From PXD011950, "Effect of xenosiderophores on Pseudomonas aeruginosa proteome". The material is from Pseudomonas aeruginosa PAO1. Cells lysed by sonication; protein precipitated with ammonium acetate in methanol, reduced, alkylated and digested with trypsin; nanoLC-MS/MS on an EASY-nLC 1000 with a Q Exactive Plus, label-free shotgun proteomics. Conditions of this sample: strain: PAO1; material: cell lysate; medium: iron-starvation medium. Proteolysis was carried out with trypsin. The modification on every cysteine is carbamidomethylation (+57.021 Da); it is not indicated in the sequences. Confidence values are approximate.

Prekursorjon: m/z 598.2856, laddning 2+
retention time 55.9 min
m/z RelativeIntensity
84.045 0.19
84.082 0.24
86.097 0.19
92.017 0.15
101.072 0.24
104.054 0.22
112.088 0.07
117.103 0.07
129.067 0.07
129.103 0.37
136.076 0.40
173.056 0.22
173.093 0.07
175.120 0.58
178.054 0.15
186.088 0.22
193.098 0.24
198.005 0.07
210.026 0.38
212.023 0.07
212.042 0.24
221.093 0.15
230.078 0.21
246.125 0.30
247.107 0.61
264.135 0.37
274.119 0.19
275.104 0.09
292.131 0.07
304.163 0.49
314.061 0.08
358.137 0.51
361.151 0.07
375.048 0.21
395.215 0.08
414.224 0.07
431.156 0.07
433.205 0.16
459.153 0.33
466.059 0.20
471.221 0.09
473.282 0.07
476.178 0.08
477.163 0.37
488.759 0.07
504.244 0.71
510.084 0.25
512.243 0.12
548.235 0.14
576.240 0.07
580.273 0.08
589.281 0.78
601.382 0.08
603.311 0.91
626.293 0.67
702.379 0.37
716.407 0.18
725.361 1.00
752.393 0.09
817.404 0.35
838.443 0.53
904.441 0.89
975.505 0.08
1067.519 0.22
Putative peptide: QYSDVVAEER
Probability correct: 0.99
Other contenders: -
Chemical formula: C50H78N14O20; Monoisotopic mass: 1194.5517 Da; Mass error: +4.2 ppm; Intensity explained: 44%; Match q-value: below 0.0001; Organism: Pseudomonas aeruginosa
Identified fragments:
84.045	E-H2O immonium
101.072	a1+
112.088	R-NH3 immonium
136.076	Y immonium
175.120	y1+
264.135	a2+
274.119	b2-H2O+
275.104	b2-NH3+
292.131	b2+
304.163	y2+
361.151	b3-H2O+
433.205	y3+
476.178	b4-H2O+
477.163	b4-NH3+
504.244	y4+
576.240	b5-NH3+
589.281	precursor-H2O++
603.311	y5+
702.379	y6+
817.404	y7+
904.441	y8+